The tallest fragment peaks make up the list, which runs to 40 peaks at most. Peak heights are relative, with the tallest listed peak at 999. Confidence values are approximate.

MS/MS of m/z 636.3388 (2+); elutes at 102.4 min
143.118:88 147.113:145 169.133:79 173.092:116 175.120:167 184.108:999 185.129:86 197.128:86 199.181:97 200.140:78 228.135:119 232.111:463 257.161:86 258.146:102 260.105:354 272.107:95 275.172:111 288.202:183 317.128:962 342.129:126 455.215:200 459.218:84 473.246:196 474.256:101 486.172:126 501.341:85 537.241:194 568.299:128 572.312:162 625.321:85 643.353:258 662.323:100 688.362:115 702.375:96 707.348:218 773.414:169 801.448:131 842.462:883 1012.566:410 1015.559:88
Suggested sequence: [Carbamidomethyl]-AMGLPEDLIQK 80% or AM[Carbamidomethyl]GLPEDLIQK 5% or something unlisted 15%
The peaks do not settle the modification site.
Species: Rattus norvegicus
Identified fragments, taking the likeliest candidate: 147.113 [y1]; 275.172 [y2]; 501.341 [y4]; 842.462 [y7]; 1012.566 [y9]; 572.312 [y10 2+]; 260.105 [b2]; 317.128 [b3]; 257.161 [y2-H2O]; 258.146 [y2-NH3]; 232.111 [a2]; 342.129 [int(PED)]; 455.215 [int(LPED)]; 568.299 [int(PEDLI)]

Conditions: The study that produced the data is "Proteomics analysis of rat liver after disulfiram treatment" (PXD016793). Sample: Rattus norvegicus. Recorded for this sample: strain: Sprague-Dawley; material: liver; treatment: disulfiram; dose: 100 mg/kg body weight; medium: standard diet; time: 12 weeks. Proteolytic enzyme: trypsin. Peptides were fragmented with HCD and the spectra were recorded on Q Exactive.